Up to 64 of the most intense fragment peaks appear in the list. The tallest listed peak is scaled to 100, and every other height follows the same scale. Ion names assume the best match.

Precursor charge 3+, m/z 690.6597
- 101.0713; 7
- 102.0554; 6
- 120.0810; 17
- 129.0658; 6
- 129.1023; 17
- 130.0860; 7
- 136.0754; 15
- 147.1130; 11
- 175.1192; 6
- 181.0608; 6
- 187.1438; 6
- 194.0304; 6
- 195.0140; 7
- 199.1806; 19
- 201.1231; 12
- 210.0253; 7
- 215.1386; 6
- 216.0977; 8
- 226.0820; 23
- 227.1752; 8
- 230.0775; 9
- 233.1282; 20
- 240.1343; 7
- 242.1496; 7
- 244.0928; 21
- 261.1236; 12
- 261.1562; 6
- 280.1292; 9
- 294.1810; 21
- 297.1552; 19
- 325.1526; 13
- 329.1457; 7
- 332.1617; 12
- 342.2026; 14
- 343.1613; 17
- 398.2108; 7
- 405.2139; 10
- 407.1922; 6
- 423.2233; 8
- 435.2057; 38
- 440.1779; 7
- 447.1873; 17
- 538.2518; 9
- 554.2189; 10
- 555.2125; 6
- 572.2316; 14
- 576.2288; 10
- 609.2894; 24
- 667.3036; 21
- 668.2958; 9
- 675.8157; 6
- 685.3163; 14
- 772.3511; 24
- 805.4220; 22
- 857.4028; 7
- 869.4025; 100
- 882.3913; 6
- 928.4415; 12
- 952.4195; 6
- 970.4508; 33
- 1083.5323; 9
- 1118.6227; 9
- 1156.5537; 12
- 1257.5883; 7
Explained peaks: 147.1130 [y1]; 294.1810 [y2]; 423.2233 [y3]; 538.2518 [y4]; 609.2894 [y5]; 772.3511 [y6]; 869.4025 [y7]; 435.2057 [y7²⁺]; 970.4508 [y8]; 1083.5323 [y9]; 244.0928 [b2]; 343.1613 [b3]; 572.2316 [b5]; 685.3163 [b6]; 129.1023 [y1-H2O]; 130.0860 [y1-NH3]; 405.2139 [y3-H2O]; 226.0820 [b2-H2O]; 325.1526 [b3-H2O]; 440.1779 [b4-H2O]; 554.2189 [b5-H2O]; 667.3036 [b6-H2O]; 882.3913 [b8-H2O]; 102.0554 [a1]; 216.0977 [a2]; 187.1438 [internal-LT-CO]; 201.1231 [internal-SL]; 215.1386 [internal-LT]; 230.0775 [internal-DN]; 233.1282 [internal-PY-CO]; 242.1496 [internal-LQ]; 261.1236 [internal-PY]; 329.1457 [internal-NVD]; 332.1617 [internal-PYA]; 447.1873 [internal-PYAD]; 576.2288 [internal-PYADE]; 101.0713 [imm. Q]; 120.0810 [imm. F]; 136.0754 [imm. Y]
Leading candidate: ENVDNLQSSLTPYADEFK
Confidence: confident
PTMs: none
Molecular formula: C90H136N22O34
Theoretical neutral mass: 2068.9589 Da
Explained intensity: 73%
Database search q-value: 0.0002
Protein match: Apolipoprotein A-IV (APOA4, M3W955)
Protein's organism: Felis catus
Residues the ladder does not order: E1-N2, D4-N5, Q7-S9

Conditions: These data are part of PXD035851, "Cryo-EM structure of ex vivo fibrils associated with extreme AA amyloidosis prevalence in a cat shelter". The sample derives from Felis catus. Sample conditions: strain: domestic short hair; material: kidney; health: AA amyloidosis with renal failure; setting: animal shelter. Proteins were cut into peptides with trypsin. MS/MS on Q Exactive, fragmentation by HCD.